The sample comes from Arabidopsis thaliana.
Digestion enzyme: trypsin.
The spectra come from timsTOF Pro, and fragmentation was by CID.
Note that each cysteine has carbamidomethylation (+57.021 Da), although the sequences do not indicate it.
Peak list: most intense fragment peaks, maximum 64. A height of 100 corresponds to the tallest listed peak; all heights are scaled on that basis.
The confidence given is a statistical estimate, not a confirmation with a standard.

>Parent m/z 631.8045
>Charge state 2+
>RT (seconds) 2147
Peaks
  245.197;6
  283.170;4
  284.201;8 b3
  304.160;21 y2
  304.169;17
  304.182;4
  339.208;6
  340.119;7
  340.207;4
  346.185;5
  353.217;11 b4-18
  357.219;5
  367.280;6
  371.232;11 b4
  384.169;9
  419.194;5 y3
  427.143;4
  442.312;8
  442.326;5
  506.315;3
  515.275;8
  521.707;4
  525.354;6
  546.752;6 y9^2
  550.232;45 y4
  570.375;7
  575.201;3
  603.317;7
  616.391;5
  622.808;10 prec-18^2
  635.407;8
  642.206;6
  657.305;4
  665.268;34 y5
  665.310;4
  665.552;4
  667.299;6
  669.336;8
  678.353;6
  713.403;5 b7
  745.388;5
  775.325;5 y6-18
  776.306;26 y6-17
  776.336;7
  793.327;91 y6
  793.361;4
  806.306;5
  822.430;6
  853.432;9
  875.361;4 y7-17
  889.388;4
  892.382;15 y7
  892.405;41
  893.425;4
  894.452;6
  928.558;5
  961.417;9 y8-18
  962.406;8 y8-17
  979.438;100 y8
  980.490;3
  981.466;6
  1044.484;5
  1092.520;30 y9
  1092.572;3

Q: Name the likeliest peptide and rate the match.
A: GILSVQDMDER
ID confidence: firm
Competing matches: none in contention

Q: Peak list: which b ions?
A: b3, b4 and b7.

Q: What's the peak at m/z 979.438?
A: The m/z 979.438 peak is y8, meaning the last 8 residues (SVQDMDER), charge 1+.